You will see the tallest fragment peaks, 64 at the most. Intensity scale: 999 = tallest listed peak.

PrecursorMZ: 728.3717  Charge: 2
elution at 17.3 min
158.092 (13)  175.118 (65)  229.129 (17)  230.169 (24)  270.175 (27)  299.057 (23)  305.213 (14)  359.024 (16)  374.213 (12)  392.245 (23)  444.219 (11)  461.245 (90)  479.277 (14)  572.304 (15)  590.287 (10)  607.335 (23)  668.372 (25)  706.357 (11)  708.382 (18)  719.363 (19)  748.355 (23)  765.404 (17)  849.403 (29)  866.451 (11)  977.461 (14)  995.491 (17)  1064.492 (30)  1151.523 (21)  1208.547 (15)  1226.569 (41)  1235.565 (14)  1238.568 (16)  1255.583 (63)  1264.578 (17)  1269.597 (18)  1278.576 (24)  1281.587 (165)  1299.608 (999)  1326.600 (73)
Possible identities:
1) [TMTpro]-SSQTGTESGAAR (0.99)
Modified residues: a TMTpro tag on the N-terminus
Calculated monoisotopic mass: 1454.7286 Da
Mass error: +0.2 ppm
Share of listed intensity explained: 23%
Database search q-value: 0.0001
Protein: Activating molecule in BECN1-regulated autophagy protein 1 (Ambra1, A2AH22)
Species: Mus musculus
Measured neutral mass: 1454.729 Da
Matched peaks: 461.245 -> y5 | 175.118 -> y1 | 1064.492 -> y11 | 849.403 -> y9 | 607.335 -> b3 | 392.245 -> b1 | 748.355 -> y8 | 719.363 -> precursor-H2O++ | 708.382 -> b4 | 229.129 -> y2-NH3 | 995.491 -> b7 | 765.404 -> b5 | 977.461 -> y10 | 305.213 -> whole tag | 479.277 -> b2 | 158.092 -> y1-NH3 | 374.213 -> y4 | 866.451 -> b6 | 444.219 -> y5-NH3 | 590.287 -> y6

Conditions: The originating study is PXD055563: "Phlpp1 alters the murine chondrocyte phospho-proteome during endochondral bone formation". Taxon: Mus musculus. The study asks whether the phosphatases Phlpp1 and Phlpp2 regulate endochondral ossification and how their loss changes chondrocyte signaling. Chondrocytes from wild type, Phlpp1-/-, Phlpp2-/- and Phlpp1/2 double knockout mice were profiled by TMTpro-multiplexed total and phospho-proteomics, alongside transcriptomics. Conditions of this sample: material: chondrocytes; extract: total protein (unenriched); fraction: 12. Proteins were cut into peptides with trypsin. The instrument used was Orbitrap Fusion Lumos.